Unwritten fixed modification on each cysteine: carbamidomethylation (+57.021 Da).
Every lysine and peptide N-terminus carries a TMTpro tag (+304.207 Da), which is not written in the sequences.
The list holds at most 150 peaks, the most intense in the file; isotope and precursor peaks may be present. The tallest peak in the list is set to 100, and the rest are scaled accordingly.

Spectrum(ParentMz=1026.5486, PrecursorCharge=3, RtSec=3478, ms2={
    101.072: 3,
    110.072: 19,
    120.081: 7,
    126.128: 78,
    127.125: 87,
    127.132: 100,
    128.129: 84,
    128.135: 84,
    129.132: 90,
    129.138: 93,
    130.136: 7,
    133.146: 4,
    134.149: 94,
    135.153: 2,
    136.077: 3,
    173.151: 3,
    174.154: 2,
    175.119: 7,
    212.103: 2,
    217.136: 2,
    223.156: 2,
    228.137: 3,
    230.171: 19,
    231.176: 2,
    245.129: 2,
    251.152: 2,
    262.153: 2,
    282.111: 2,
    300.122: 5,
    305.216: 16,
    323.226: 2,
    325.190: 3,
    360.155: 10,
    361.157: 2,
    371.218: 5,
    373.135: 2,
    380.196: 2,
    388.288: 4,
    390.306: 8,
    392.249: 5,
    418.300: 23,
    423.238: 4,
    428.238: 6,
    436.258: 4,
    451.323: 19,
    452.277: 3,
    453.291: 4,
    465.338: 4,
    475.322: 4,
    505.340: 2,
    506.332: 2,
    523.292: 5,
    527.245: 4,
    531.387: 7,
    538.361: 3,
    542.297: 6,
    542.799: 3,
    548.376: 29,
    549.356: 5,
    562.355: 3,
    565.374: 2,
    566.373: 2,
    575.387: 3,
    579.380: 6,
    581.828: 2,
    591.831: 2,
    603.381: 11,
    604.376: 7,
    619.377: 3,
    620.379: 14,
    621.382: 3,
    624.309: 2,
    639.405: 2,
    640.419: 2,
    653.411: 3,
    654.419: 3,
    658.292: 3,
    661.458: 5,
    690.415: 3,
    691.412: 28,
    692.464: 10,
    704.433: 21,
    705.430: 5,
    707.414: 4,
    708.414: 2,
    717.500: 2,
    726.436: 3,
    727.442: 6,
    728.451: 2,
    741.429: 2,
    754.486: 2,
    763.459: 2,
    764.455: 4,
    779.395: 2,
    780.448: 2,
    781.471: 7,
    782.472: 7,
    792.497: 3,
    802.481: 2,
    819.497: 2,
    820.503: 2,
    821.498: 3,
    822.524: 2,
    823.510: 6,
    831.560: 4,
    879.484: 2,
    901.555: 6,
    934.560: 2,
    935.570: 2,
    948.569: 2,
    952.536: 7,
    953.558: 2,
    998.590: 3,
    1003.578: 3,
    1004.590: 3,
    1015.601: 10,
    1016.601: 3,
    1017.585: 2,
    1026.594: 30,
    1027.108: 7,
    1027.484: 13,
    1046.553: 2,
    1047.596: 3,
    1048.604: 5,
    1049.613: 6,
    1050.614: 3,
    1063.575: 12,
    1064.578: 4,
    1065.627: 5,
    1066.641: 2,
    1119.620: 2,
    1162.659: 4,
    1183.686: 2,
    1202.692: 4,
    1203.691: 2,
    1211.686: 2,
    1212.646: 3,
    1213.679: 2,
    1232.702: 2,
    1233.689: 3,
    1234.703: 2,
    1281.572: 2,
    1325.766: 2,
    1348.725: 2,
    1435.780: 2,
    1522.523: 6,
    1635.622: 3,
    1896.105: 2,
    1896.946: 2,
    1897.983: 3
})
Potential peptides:
1. LGQTPFDVADEGLVEHLEMLQK, strong, 90%
Mods: only the fixed ones | Elemental formula: C125[13C]14H223N29[15N]4O42S | Error: -5.2 ppm | Backbone bonds with an ion: 15 of 21 | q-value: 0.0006 | Source protein: Protein phosphatase 1 regulatory subunit 12B (Ppp1r12b, Q8BG95) | Location: 282-303 | Organism: Mus musculus | Order taken from the database: P5-D7, E11-E15
Ion assignments: 101.072: Imm-Q, 110.072: Imm-H, 120.081: Imm-F, 126.128: reporter, 127.125: reporter, 127.132: reporter, 128.129: reporter, 128.135: reporter, 129.132: reporter, 129.138: reporter, 130.136: reporter, 133.146: reporter, 134.149: reporter, 135.153: reporter, 305.216: whole tag, 360.155: internal PFD, 361.157: internal PFD 13C, 373.135: internal ADEG, 380.196: internal EHL, 390.306: a1, 418.300: b1, 451.323: y1, 475.322: b2, 562.355: y2-NH3, 575.387: a3, 579.380: y2, 603.381: b3, 692.464: y3, 704.433: b4, 705.430: b4 13C, 823.510: y4, 952.536: y5, 1046.553: b7-NH3, 1048.604: y6-NH3, 1049.613: y6-NH3 13C, 1050.614: y6-NH3 13C2, 1063.575: b7, 1064.578: b7 13C, 1065.627: y6, 1162.659: b8, 1202.692: y7, 1203.691: y7 13C, 1233.689: b9, 1234.703: b9 13C, 1348.725: b10, 1897.983: y14-H2O

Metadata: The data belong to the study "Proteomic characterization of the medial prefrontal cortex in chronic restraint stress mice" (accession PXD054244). Source species: Mus musculus. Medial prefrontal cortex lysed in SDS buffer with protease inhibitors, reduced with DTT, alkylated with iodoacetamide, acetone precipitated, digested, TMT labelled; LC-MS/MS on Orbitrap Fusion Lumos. Conditions of this sample: material: medial prefrontal cortex. Digestion protease: trypsin. Instrument of acquisition: Orbitrap Fusion Lumos.